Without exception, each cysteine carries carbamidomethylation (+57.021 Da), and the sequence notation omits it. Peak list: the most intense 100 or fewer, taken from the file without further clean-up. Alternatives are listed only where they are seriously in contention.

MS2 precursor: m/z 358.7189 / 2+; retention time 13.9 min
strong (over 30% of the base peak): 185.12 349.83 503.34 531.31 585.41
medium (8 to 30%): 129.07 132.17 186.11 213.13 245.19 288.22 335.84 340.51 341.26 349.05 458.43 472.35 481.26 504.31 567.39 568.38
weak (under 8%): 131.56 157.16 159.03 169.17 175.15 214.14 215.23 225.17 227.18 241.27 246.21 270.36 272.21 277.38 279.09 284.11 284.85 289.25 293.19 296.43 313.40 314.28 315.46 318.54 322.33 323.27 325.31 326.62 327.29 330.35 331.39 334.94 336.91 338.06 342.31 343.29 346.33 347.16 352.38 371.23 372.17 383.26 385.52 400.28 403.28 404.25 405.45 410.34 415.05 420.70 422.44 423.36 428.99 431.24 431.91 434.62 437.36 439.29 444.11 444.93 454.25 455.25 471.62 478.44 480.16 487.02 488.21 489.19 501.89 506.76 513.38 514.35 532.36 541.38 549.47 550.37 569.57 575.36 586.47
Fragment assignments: 132.17 is y1 +L; 245.19 is y2 +I; 346.33 is y3 +T; 403.28 is y4 +G; 531.31 is y5 +Q; 186.11 is b2 +GK; 314.28 is b3 +Q; 371.23 is b4 +G; 472.35 is b5 +T; 585.41 is b6 +I; 513.38 is y5-H2O; 169.17 is b2-NH3; 454.25 is b5-H2O; 567.39 is b6-H2O; 349.83 is parent-H2O++; 532.36 is y5 M+1; 586.47 is b6 M+1
Likeliest peptide: GKQGTIL
Assignment confidence: very high, 99%
Mods: none; Calculated mass: 715.4228 Da; Precursor error: +0.6 ppm; Bond coverage: 5 of 6; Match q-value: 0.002; Source protein: Large ribosomal subunit protein uL24 (rplX, P0CI78); Taxon: Bacillus subtilis; Observed mass: 715.423 Da

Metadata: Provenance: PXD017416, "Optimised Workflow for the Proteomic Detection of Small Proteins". This one is from Bacillus subtilis subsp. subtilis str. 168. Recorded for this sample: strain: 168 trp+; material: cells (intracellular proteins); extract: Arg-C digest; method: LTQ Orbitrap Elite, CID. Spectra were acquired by CID fragmentation. MS2 resolution: low (0.5 m/z tolerance).